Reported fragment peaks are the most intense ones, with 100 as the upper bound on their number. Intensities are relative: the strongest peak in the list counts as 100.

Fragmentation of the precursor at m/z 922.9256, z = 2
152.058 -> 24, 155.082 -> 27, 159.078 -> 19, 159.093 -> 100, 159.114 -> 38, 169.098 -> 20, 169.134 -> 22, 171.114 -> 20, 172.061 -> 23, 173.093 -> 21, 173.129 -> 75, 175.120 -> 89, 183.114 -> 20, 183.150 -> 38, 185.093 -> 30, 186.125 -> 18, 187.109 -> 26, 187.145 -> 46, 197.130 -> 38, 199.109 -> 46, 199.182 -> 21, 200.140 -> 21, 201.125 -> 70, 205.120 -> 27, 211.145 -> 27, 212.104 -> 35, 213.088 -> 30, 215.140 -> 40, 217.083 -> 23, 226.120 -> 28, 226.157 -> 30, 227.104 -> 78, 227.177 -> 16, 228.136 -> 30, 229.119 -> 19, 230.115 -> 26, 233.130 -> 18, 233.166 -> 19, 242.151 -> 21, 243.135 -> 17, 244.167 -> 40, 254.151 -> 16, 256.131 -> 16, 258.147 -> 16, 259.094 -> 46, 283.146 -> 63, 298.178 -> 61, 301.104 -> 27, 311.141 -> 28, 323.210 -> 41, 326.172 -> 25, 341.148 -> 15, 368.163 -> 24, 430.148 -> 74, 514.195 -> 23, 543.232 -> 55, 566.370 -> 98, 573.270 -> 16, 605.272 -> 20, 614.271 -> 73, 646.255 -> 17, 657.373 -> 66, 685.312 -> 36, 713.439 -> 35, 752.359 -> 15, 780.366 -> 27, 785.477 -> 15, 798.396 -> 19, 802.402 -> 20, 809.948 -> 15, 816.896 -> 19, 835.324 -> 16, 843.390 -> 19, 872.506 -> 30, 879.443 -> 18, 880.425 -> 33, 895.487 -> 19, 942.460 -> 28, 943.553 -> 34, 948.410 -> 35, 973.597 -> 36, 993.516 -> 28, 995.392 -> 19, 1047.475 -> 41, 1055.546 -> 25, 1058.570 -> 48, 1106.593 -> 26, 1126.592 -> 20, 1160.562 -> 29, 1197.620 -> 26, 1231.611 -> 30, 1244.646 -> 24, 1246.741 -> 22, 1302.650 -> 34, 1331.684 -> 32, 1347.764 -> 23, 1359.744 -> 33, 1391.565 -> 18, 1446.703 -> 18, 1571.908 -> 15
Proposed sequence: PDWDSWDASKPVTNAR (confidence 0.99)
Molecular formula: C81H117N23O27; Error: -6.7 ppm; Intensity explained: 17%; Bonds covered: 9 of 15; Species: Homo sapiens; Neutral mass: 1843.837 Da; Cleavage: one end was not made by the enzyme; Residues whose order the peaks leave open: P1-D2, D7-A8, P11-A15
Interpreted peaks: 159.093 is Imm-W, 175.120 is y1, 185.093 is a2, 213.088 is b2, 514.195 is b4, 657.373 is y6, 785.477 is y7, 816.896 is y14++, 872.506 is y8, 1058.570 is y10, 1244.646 is y11, 1331.684 is y12, 1446.703 is y13

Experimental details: Organism: Homo sapiens. Recorded for this sample: strain: HSkMC; material: skeletal muscle cells; genotype: overexpression of Flag-tagged cFeimin; treatment: adenoviral infection; bait Flag-cFeimin; time: 48 h differentiation; extract: anti-Flag (DYKDDDK) agarose pull-down; fraction: gel region 50-75 kDa. Cleavage enzyme: trypsin. Spectra were acquired by HCD fragmentation; the instrument was Orbitrap Fusion.